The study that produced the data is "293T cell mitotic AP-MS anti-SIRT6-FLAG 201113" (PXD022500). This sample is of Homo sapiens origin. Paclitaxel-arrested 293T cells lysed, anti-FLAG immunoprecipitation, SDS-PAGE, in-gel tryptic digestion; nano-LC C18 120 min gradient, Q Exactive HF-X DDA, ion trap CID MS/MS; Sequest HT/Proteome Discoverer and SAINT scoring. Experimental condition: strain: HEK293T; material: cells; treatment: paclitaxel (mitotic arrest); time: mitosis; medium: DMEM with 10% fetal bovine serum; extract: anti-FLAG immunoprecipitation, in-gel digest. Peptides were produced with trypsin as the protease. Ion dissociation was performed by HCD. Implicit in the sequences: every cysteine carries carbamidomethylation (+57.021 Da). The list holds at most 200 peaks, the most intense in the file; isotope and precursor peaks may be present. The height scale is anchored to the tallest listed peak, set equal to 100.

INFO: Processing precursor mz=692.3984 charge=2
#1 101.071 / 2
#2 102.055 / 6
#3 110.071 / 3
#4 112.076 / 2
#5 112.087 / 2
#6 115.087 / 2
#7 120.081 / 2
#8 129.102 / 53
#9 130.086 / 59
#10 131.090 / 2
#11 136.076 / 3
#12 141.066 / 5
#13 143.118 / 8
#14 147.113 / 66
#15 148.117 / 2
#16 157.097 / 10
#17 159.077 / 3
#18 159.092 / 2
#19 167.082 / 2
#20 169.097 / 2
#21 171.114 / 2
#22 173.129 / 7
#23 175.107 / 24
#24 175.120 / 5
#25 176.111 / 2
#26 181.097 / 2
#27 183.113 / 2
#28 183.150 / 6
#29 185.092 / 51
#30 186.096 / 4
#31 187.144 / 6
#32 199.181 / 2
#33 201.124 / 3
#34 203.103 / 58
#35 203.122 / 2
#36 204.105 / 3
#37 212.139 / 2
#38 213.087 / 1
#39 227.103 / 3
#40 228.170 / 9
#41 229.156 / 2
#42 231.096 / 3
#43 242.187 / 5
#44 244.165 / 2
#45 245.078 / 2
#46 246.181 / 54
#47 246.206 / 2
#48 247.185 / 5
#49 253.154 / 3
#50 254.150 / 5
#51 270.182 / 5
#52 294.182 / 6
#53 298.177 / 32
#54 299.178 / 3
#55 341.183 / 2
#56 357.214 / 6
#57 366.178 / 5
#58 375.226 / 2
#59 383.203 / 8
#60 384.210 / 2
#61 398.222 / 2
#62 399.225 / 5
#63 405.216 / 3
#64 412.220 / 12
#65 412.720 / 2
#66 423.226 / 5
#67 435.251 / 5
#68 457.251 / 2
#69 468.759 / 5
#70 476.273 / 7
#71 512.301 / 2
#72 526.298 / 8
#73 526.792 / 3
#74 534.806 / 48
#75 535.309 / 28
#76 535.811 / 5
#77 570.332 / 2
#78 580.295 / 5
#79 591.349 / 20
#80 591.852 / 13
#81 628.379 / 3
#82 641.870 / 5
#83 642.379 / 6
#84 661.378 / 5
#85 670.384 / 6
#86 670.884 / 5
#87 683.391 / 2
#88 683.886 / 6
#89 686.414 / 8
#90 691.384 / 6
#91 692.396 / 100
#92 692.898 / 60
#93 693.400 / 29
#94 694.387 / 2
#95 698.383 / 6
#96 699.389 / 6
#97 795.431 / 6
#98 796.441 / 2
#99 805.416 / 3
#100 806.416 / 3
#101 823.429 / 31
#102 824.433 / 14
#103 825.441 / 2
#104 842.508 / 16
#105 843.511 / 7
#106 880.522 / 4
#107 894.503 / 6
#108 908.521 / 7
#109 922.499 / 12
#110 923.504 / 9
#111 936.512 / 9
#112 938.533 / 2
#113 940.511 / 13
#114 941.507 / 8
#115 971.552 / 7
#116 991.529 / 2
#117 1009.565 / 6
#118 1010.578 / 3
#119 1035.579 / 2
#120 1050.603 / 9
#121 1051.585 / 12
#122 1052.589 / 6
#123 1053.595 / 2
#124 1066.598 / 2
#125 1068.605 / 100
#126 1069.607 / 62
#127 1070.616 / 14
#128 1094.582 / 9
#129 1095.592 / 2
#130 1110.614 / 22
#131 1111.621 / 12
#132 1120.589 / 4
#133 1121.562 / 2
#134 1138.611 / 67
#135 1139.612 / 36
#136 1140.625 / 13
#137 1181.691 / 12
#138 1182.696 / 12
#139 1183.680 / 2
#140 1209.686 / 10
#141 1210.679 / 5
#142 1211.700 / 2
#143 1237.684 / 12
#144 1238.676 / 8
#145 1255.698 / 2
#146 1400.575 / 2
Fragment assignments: 147.113 y1; 246.181 y2; 375.226 y3; 476.273 y4; 686.414 y6; 842.508 y7; 971.552 y8; 1068.605 y9; 534.806 y9²⁺; 1181.691 y10; 591.349 y10²⁺; 641.870 y11²⁺; 203.103 b2; 698.383 b6; 795.431 b7; 398.222 b7²⁺; 908.521 b8; 1009.565 b9; 1138.611 b10; 1237.684 b11; 129.102 y1-H2O; 130.086 y1-NH3; 228.170 y2-H2O; 229.156 y2-NH3; 357.214 y3-H2O; 1050.603 y9-H2O; 1051.585 y9-NH3; 526.298 y9-NH3²⁺; 185.092 b2-H2O; 298.177 b3-H2O; 341.183 b6-NH3²⁺; 175.107 a2; 670.384 a6; 880.522 a8; 1110.614 a10; 1209.686 a11; 683.391 precursor-H2O²⁺; 683.886 precursor-NH3²⁺; 692.396 precursor²⁺; 213.087 int(TE-H2O); 227.103 int(PE); 231.096 int(TE); 383.203 int(PER); 694.387 int(PERPLT); 102.055 E immonium; 112.087 R-NH3 immonium; 131.090 y1-NH3 M+1; 148.117 y1 M+1; 176.111 a2 M+1; 186.096 b2-H2O M+1; 204.105 b2 M+1; 247.185 y2 M+1; 299.178 b3-H2O M+1; 384.210 int(PER) M+1; 535.309 y9²⁺ M+1; 535.811 y9²⁺ M+2; 591.852 y10²⁺ M+1; 692.898 precursor²⁺ M+1; 693.400 precursor²⁺ M+2; 796.441 b7 M+1; 843.511 y7 M+1; 1052.589 y9-NH3 M+1; 1053.595 y9-NH3 M+2; 1069.607 y9 M+1; 1070.616 y9 M+2; 1111.621 a10 M+1; 1139.612 b10 M+1; 1140.625 b10 M+2; 1182.696 y10 M+1; 1210.679 a11 M+1
Candidate: TTLPERPLTEVK
Assignment confidence: very strong
Not ruled out: n/a
Formula: C61H106N16O20 | Share of listed intensity explained: 78% | Cleavages seen: 11 of 11 | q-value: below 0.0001 | Protein match: Serine/threonine-protein phosphatase 1 regulatory subunit 10 (PPP1R10, Q96QC0) | Species: Homo sapiens | Precursor neutral mass: 1382.782 Da | Residues the ladder does not order: none